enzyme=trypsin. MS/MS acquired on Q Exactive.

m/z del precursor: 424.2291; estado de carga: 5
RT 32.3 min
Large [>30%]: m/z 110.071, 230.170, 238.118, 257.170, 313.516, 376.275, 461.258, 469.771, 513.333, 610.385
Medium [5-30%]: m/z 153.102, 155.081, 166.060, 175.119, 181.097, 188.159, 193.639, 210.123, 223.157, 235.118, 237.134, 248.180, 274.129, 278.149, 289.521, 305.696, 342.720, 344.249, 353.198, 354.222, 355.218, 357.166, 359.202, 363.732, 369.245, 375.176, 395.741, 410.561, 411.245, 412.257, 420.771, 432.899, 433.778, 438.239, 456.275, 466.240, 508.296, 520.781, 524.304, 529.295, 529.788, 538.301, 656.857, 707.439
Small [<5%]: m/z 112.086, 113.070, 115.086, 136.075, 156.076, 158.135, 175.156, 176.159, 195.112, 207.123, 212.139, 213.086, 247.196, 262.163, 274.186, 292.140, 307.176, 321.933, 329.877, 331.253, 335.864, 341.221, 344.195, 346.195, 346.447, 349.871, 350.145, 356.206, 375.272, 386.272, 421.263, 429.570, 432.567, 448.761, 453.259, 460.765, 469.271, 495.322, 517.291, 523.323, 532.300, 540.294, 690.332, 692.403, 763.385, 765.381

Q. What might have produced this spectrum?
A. [TMT6plex]-RSPRPDHPGT[Phospho]PPHK[TMT6plex]
Certainty: confident, 99%

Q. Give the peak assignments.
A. 110.071: H immonium, 112.086: R-NH3 immonium, 155.081: int. PG, 193.639: b1^2+, 195.112: int. PP, 207.123: int. HP-CO, 213.086: int. PD, 230.170: tag ion, 235.118: int. HP, 257.170: y2^2+, 292.140: int. HPG, 305.696: y3^2+, 313.516: b6^3+, 350.145: int. PDH, 354.222: y4^2+, 355.218: b4-NH3^2+, 359.202: b7^3+, 363.732: b4^2+, 376.275: y1, 386.272: b1, 395.741: y5-H3PO4^2+, 410.561: b9^3+, 412.257: b5^2+, 456.275: b2-NH3, 460.765: b6-H2O^2+, 461.258: b6-NH3^2+, 466.240: int. PRPD, 469.771: b6^2+, 495.322: y2-H2O, 513.333: y2, 529.295: b7-H2O^2+, 529.788: b7-NH3^2+, 538.301: b7^2+, 610.385: y3, 656.857: b10-H3PO4^2+, 707.439: y4, 765.381: y11-H2O^2+

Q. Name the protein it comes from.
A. Wee1-like protein kinase (WEE1, P30291), residues 164 to 177.

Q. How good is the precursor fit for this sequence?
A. m/z (calc) = 424.2292; error = -0.3 ppm.

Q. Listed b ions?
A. b1, b4, b5, b6, b7 and b9.